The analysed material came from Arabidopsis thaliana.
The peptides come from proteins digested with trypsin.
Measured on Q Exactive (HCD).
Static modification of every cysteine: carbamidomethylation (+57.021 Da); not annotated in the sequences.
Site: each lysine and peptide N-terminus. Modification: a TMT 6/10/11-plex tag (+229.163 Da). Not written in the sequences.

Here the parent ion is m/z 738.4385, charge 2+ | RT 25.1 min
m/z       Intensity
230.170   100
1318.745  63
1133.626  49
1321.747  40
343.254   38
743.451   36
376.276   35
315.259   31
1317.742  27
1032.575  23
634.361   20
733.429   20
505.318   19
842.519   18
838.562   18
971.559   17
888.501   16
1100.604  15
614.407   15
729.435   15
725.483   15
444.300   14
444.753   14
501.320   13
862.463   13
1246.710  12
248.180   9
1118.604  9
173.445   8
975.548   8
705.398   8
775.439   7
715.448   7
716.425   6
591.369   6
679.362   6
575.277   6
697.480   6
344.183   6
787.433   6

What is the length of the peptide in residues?
9 residues in total.

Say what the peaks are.
230.170 (whole tag) | 315.259 (a1) | 343.254 (b1) | 376.276 (y1) | 444.300 (b2) | 501.320 (b3) | 505.318 (y2) | 614.407 (b4) | 634.361 (y3) | 729.435 (p-H2O(2+)) | 733.429 (y4) | 743.451 (b5) | 842.519 (b6) | 862.463 (y5) | 971.559 (b7) | 975.548 (y6) | 1032.575 (y7) | 1100.604 (b8) | 1133.626 (y8)

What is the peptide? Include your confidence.
1) ITGLEVEEK, 0.99

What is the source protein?
ATP-dependent zinc metalloprotease FTSH 12, chloroplastic (FTSH12, Q9SAJ3), residues 953 to 961 (not unique: other genes encoding it, 1).